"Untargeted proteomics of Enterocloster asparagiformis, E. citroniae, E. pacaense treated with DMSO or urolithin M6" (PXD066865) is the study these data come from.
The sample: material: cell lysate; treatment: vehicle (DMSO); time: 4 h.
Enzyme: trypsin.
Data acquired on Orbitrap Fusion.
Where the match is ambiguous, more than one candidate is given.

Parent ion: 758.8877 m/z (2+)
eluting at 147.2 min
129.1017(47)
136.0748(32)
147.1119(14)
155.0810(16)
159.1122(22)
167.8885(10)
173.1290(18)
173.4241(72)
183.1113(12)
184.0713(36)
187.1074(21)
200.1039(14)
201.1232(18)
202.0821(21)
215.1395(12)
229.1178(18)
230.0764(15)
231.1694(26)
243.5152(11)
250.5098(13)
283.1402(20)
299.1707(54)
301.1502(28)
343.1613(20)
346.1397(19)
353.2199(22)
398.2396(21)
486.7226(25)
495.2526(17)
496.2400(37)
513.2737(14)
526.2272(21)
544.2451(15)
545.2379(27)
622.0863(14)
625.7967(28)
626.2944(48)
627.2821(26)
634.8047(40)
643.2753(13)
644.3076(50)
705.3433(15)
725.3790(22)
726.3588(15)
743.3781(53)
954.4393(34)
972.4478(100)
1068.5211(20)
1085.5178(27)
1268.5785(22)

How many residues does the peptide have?
It has 14 residues.

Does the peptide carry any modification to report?
The answer is no.

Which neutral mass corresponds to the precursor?
1515.761 Da, i.e. (m/z − 1.00728) × 2.

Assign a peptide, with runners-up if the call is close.
#1 QAVVDMVNDINSVL	99%

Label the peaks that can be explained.
231.1694: y2 +VL, 200.1039: b2 +QA, 299.1707: b3 +V, 398.2396: b4 +V, 513.2737: b5 +D, 644.3076: b6 +M, 743.3781: b7 +V, 972.4478: b9 +ND, 1085.5178: b10 +I, 495.2526: b5-H2O, 496.2400: b5-NH3, 626.2944: b6-H2O, 627.2821: b6-NH3, 726.3588: b7-NH3, 954.4393: b9-H2O, 1068.5211: b10-NH3, 1268.5785: b12-H2O, 159.1122: internal-SV-CO, 184.0713: internal-NS-H2O, 187.1074: internal-SV, 201.1232: internal-DI-CO, 202.0821: internal-NS, 229.1178: internal-DI, 230.0764: internal-ND, 283.1402: internal-NSV-H2O, 301.1502: internal-NSV, 343.1613: internal-NDI

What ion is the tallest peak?
Identity of m/z 972.4478: b9 - the first 9 residues (QAVVDMVND), charge 1+.